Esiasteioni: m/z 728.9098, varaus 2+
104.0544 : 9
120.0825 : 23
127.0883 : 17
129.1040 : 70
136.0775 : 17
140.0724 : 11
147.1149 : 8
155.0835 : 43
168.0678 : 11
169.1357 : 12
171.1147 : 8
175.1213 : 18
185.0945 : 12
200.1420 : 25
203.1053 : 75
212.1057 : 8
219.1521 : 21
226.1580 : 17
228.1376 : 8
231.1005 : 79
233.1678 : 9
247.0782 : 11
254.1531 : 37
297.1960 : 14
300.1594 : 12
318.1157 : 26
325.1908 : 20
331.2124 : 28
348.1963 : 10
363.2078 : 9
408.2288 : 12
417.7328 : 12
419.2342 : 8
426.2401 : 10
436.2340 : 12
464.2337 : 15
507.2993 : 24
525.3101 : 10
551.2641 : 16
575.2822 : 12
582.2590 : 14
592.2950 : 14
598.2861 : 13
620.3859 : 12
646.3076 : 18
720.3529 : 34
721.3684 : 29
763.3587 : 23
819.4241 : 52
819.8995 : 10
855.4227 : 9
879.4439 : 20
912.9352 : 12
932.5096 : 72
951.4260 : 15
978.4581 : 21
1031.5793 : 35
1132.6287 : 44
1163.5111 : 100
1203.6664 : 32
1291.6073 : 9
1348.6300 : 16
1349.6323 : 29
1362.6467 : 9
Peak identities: y1 = 175.1213; y4 = 464.2337; y5 = 592.2950; y6 = 720.3529; y7 = 819.4241; y8 = 932.5096; y9 = 1031.5793; y10 = 1132.6287; y11 = 1203.6664; b2 = 155.0835; b3 = 254.1531; b4 = 325.1908; b5 = 426.2401; b6 = 525.3101; b5-H2O = 408.2288; b6-H2O = 507.2993; b7-H2O = 620.3859; a2 = 127.0883; a3 = 226.1580; a4 = 297.1960; imm. M = 104.0544
Leading candidate: GPVATVLVQQGTMR (0.99)
Modifications: none; Explained intensity: 38%; Bonds covered: 10 of 13; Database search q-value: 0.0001; Residues whose order the peaks leave open: G1-P2, G11-M13

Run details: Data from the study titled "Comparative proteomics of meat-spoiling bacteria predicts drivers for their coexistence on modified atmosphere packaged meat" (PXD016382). Sample details: material: bacterial cells; medium: meat simulation medium; time: exponential growth phase. The proteins had been digested by trypsin. The instrument in this experiment was Q Exactive HF-X; ions were fragmented by HCD.